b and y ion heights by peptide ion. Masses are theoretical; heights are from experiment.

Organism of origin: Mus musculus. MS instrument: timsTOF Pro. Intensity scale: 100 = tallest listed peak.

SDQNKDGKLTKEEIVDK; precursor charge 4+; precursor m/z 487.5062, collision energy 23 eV
361.208   50% y3
474.292   38% y4
481.264   57% y8(2+)
537.806   81% y9(2+)
573.263   55% b5
603.335   63% y5
608.320   22% b11(2+)
687.877   100% y12(2+)
688.290   42% b6
732.377   52% y6
737.363   38% b13(2+)
745.311   57% b7
860.472   63% y7
986.490   41% b9

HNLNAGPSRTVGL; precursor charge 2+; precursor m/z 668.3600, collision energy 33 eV
365.193   62% b3
479.236   56% b4
545.341   100% y5
550.273   26% b5
607.295   73% b6
786.447   51% y8
857.484   41% y9
971.527   95% y10
1084.611   45% y11

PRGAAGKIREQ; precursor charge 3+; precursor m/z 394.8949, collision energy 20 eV
319.690   50% b7(2+)
365.714   100% y6(2+)
376.232   36% b8(2+)
382.220   42% b4
401.233   24% y7(2+)
432.220   76% y3
453.257   22% b5
510.278   36% b6
518.804   45% b10(2+)
545.304   51% y4
638.373   18% b7
673.399   12% y5
730.421   44% y6
751.457   10% b8
801.458   29% y7

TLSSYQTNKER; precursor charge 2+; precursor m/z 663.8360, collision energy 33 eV
389.203   98% b4
432.257   82% y3
546.299   85% y4
552.266   90% b5
647.347   100% y5
775.406   28% y6
895.416   34% b8
938.469   61% y7
1025.501   93% y8